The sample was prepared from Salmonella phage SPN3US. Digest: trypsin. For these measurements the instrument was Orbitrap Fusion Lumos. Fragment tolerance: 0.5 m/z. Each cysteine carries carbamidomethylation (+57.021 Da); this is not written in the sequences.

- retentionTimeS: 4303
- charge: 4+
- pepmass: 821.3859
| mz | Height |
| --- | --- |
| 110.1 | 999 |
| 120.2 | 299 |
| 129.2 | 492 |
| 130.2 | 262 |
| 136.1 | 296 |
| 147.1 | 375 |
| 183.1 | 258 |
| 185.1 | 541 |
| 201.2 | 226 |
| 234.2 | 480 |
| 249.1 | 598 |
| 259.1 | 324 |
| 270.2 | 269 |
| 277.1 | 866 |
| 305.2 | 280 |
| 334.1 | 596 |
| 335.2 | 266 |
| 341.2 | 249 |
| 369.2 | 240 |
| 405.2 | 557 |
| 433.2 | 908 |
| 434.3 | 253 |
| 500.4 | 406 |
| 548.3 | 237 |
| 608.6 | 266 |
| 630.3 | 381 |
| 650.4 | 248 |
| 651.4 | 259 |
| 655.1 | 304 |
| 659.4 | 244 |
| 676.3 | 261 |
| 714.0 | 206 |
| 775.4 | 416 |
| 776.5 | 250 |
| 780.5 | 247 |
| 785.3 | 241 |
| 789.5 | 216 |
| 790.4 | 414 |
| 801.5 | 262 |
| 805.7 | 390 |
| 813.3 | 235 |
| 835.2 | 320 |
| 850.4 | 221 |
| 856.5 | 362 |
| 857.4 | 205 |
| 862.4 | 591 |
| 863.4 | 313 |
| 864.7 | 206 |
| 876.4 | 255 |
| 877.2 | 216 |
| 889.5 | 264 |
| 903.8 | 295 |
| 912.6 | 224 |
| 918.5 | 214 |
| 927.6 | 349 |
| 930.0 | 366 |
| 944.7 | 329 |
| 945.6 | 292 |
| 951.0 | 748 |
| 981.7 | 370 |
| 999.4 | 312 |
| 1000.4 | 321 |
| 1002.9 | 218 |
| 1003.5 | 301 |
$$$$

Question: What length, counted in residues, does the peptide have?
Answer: The peptide has 31 residues.

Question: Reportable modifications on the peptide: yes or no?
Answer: Yes - oxidation on M1 and oxidation on M21.

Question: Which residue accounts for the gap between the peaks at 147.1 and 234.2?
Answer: Gap 87.1: serine (S), residue mass 87.0.

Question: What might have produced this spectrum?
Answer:
  M[+15.9949]EGVANVHLDALEHGDTIAFM[+15.9949]HSVQDGAASK (0.99)

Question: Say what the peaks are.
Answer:
Imm-H	110.1
Imm-F	120.2
y1	147.1
y2	234.2
a2	249.1
b2-H2O	259.1
b2	277.1
y3	305.2
b3	334.1
y5 or b4	433.2
y10++	500.4
y6	548.3
y18+++	630.3
y7-NH3	659.4
y7	676.3
y8	775.4
y8 isotope	776.5
y24+++	856.5
y9	862.4
y9 isotope	863.4
b17++	903.8
b25+++	912.6
y18++	944.7
y10	999.4
y29+++	1002.9

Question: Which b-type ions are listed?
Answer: b2, b3, b17 and b25.

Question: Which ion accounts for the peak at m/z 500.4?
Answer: m/z 500.4 is due to y10++, that is, the last 10 residues (HSVQDGAASK), charge 2+.

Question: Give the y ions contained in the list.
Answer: y1, y2, y3, y6, y7, y8, y9, y10, y18, y24 and y29.

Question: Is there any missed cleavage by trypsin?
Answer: None.